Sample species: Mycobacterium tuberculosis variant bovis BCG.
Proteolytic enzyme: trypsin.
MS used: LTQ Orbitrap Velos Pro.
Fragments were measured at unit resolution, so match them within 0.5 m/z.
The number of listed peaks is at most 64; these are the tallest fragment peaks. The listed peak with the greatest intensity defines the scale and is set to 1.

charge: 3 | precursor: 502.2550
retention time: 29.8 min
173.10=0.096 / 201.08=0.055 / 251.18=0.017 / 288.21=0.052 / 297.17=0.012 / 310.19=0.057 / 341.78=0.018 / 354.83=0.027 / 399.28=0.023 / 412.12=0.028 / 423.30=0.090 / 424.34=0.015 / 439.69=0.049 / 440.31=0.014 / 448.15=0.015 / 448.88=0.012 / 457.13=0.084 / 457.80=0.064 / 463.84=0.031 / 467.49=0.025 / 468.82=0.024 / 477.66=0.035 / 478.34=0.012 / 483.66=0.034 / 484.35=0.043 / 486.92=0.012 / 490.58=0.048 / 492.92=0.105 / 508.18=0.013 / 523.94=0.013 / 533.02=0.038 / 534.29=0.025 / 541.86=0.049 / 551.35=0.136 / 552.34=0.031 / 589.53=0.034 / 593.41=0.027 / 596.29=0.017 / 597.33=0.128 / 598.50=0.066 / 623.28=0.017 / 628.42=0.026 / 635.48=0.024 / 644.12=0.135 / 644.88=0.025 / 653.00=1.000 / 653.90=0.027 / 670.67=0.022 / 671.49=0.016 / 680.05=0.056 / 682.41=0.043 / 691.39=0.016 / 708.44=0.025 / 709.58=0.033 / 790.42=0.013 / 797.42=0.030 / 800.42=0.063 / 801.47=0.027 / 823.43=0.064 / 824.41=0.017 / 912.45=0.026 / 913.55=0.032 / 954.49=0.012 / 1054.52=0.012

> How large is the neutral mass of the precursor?
That works out to 1503.743 Da: (m/z − 1.00728) × 3.

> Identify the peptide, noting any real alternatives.
  SLLHAADDMQLYK | high, 99%

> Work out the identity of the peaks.
173.10: a2, 201.08: b2, 288.21: b6-H2O^2+, 310.19: y2, 354.83: b7^2+, 399.28: y6^2+, 423.30: y3, 424.34: y3 13C, 457.13: y7^2+, 477.66: b9^2+, 534.29: y4-NH3, 541.86: b10^2+, 551.35: y4, 552.34: y4 13C, 593.41: b6, 644.12: y11-H2O^2+, 653.00: y11^2+, 680.05: b12^2+, 682.41: y5, 708.44: b7, 709.58: y12^2+, 797.42: y6, 823.43: b8, 824.41: b8 13C, 912.45: y7, 954.49: b9, 1054.52: y9

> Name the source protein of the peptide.
Glutamine synthetase (glnA1, P9WN39), residues 234 to 246.